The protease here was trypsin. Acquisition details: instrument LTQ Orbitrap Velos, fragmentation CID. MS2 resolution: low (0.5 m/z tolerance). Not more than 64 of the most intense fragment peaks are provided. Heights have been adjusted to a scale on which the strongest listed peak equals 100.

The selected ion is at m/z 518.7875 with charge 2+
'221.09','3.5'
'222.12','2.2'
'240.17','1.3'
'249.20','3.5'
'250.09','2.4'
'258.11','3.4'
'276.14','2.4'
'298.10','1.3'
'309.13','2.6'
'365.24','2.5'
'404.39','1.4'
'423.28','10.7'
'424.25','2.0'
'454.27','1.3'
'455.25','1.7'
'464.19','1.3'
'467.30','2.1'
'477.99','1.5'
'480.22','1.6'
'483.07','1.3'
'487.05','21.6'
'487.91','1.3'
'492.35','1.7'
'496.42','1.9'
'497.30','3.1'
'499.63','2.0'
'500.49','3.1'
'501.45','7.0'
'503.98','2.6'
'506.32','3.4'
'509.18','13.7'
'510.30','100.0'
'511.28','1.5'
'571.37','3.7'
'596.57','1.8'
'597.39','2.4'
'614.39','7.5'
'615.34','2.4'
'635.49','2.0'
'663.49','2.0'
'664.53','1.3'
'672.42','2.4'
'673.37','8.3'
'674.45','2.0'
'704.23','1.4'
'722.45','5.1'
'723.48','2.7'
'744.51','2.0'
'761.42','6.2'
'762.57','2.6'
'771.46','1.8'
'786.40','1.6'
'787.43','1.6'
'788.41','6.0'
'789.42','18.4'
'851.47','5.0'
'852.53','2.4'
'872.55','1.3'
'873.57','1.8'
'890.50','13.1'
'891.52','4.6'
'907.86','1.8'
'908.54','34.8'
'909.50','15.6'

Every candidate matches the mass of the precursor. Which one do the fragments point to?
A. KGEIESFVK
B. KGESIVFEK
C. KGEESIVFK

The answer is KGESIVFEK, option B.

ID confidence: 0.99
Explained peaks:
276.14 y2+
423.28 y3+
722.45 y6+
851.47 y7+
908.54 y8+
614.39 b6+
761.42 b7+
890.50 b8+
497.30 b5-H2O+
597.39 b6-NH3+
424.25 y3+ M+1
615.34 b6+ M+1
723.48 y6+ M+1
762.57 b7+ M+1
852.53 y7+ M+1
909.50 y8+ M+1